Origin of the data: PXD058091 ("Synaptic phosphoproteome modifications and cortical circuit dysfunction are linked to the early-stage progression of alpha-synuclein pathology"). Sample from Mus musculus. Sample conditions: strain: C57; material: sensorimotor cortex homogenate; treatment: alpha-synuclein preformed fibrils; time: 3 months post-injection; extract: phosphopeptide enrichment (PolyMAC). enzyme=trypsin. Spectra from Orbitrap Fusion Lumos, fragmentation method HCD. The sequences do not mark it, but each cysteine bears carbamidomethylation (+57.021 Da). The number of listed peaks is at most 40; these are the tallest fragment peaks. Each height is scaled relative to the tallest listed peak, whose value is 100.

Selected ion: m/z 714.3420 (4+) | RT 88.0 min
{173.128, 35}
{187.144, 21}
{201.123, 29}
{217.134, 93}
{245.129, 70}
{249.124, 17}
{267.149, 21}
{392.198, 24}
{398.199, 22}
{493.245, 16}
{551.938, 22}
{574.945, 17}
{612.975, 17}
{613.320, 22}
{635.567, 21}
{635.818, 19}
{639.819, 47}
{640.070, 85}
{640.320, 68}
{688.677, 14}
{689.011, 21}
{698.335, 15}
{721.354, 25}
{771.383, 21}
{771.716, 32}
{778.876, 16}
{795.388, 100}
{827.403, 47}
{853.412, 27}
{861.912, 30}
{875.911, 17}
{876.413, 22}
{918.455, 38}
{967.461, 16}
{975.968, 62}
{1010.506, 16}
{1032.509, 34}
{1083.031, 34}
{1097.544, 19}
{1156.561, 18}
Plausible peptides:
* LSPFFTLDLS(+79.97)PTDDKSSKPSSFTEK [0.99]
Theoretical neutral mass: 2853.3361 Da | Backbone bonds with an ion: 8 of 24 | Observed mass: 2853.339 Da
Assignments: 795.388: y7, 217.134: internal PF-CO, 245.129: internal PF, 975.968: y18-H3PO4^2, 827.403: y15^2, 918.455: y17-H3PO4^2, 173.128: a2, 1032.509: y19-H3PO4^2, 1083.031: y20-H3PO4^2, 861.912: y16-H3PO4^2, 201.123: b2, 721.354: internal PFFTLD, 392.198: internal PFF, 551.938: y15^3, 398.199: y7^2, 613.320: y11^2, 1097.544: y10, 1156.561: y21-H3PO4^2, 249.124: internal FT, 493.245: internal PFFT, 1010.506: y9, 778.876: y14^2, 698.335: y6